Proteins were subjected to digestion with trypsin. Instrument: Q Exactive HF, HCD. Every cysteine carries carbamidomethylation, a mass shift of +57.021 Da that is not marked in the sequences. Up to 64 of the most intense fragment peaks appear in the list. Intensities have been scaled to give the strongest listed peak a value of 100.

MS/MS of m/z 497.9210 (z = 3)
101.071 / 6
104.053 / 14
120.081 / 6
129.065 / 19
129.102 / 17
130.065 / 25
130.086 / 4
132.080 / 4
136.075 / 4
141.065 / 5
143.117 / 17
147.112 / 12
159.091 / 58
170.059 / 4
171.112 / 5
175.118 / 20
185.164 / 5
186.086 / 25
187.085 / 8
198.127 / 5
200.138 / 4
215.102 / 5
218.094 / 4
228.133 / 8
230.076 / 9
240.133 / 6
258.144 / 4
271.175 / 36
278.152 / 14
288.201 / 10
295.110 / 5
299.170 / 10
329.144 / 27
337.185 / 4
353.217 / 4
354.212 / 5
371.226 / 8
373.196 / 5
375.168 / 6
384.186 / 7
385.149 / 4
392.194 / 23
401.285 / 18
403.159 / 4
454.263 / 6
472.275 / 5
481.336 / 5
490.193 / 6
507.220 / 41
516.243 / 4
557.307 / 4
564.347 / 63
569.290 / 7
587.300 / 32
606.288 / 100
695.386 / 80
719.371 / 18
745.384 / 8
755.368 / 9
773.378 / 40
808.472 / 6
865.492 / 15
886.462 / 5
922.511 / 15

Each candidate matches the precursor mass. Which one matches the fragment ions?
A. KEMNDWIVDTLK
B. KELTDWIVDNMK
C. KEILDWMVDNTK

Option B, KELTDWIVDNMK.

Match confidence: confident
Matched peaks: 606.288 -> y(5), 159.091 -> imm. W, 507.220 -> y(4), 773.378 -> b(6), 587.300 -> b(5), 329.144 -> int(VDN), 392.194 -> y(3), 719.371 -> y(6), 129.102 -> y(1)-H2O, 104.053 -> imm. M, 278.152 -> y(2), 147.112 -> y(1), 755.368 -> b(6)-H2O, 230.076 -> int(DN), 745.384 -> a(6), 371.226 -> b(3), 569.290 -> b(5)-H2O, 240.133 -> b(2)-H2O, 490.193 -> y(4)-NH3, 375.168 -> y(3)-NH3, 454.263 -> b(4)-H2O, 215.102 -> int(VD), 472.275 -> b(4), 886.462 -> b(7), 403.159 -> int(TDW), 258.144 -> b(2), 130.086 -> y(1)-NH3, 353.217 -> b(3)-H2O, 385.149 -> int(TDW-H2O), 516.243 -> int(LTDW)
Probable co-eluting peptide: AGGLMYLLR [z=2] - 129.065 -> b(2), 175.118 -> y(1), 186.086 -> b(3), 288.201 -> y(2), 299.170 -> b(4), 401.285 -> y(3), 564.347 -> y(4), 695.386 -> y(5), 808.472 -> y(6), 865.492 -> y(7), 922.511 -> y(8)